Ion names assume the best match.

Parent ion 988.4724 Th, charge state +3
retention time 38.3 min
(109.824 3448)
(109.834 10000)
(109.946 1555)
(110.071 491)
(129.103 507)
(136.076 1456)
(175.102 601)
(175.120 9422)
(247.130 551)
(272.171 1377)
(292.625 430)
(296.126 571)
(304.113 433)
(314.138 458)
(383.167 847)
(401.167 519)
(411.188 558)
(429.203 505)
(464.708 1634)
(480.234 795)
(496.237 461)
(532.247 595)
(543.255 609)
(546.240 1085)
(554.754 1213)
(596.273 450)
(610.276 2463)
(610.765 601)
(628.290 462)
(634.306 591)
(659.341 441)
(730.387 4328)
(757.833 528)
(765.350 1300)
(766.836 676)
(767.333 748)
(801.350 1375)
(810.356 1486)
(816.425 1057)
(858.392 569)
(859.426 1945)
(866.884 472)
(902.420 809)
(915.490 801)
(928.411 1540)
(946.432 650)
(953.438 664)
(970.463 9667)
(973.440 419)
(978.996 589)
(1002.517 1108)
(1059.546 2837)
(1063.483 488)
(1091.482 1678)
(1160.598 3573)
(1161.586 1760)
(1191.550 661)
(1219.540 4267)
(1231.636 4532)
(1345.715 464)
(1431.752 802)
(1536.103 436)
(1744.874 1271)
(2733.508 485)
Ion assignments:
H immonium 110.07
Y immonium 136.08
y_1 175.12
y_2 272.17
int(PSE-H2O) 296.13
int(SES) 304.11
int(PSE) 314.14
int(PSES) 401.17
b_8(2+) 464.71
b_4 480.23
b_9(2+) 546.24
b_10(2+) 610.28
b_6 634.31
b_13-H2O(2+) 757.83
b_7 765.35
b_13(2+) 766.84
b_13(2+) 13C 767.33
b_14-H2O(2+) 801.35
b_14(2+) 810.36
y_7 816.43
b_15-NH3(2+) 858.39
b_15(2+) 866.88
b_16(2+) 902.42
y_8 915.49
b_8 928.41
y_9 1002.52
y_10 1059.55
a_9 1063.48
b_9 1091.48
y_11 1160.60
a_10 1191.55
b_10 1219.54
y_12 1231.64
y_14 1431.75
y_17 1744.87
Possible peptides:
- HRDAPGMYYQPSESIATGSVNSETIPR (high, 99%)
Mods: none
Calculated mass: 2962.3879 Da
Bond coverage: 16 of 26
Taxon: Saccharomyces cerevisiae

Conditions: The biological material was derived from Saccharomyces cerevisiae. Recorded for this sample: material: mitochondria; genotype: fmp40 deletion; method: Orbitrap Exploris 480, DDA positive mode. Proteolytic enzyme: trypsin. Fragmentation: HCD.